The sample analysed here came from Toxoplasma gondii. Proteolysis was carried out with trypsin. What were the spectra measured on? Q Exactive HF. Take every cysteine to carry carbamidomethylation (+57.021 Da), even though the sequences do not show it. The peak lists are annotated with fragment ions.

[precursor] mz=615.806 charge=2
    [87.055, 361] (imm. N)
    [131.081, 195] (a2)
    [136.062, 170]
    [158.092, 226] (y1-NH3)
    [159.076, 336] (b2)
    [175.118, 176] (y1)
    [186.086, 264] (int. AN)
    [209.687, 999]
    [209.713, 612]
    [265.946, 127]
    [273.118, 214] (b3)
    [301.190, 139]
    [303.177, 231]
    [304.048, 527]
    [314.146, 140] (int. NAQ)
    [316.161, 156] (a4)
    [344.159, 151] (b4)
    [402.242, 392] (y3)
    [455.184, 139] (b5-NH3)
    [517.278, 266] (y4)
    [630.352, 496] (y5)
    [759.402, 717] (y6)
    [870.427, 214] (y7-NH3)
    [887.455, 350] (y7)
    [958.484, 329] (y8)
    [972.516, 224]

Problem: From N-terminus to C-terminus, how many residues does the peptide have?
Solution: 11 residues in total.

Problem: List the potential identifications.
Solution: SANAQELDQVR
Probability: 99%

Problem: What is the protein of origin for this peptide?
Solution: Phospholipase/carboxylesterase (TGME49_228290, S8EYA4), residues 465 to 475.

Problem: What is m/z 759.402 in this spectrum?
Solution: Assignment for m/z 759.402: y6, i.e. the last 6 residues (ELDQVR), charge 1+.